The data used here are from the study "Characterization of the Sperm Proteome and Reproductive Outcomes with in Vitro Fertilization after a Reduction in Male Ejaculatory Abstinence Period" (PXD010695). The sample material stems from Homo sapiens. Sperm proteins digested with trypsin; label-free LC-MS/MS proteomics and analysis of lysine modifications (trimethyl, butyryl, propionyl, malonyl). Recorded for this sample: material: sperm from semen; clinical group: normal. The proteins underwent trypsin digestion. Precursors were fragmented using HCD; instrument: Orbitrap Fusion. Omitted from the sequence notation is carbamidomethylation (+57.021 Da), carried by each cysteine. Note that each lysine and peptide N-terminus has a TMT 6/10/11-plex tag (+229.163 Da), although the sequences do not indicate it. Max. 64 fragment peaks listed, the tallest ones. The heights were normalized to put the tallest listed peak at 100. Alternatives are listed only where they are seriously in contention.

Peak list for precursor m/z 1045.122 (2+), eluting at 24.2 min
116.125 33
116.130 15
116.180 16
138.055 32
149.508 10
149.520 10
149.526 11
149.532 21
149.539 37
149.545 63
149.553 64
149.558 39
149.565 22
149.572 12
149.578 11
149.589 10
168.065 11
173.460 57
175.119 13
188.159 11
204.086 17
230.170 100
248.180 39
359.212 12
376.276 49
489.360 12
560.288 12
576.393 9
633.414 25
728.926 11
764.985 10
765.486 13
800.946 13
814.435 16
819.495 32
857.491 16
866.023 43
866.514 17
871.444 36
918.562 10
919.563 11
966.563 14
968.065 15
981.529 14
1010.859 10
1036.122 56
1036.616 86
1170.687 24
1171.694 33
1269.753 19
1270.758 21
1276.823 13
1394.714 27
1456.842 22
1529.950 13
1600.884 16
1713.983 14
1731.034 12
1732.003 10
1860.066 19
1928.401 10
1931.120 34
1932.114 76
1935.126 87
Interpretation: none found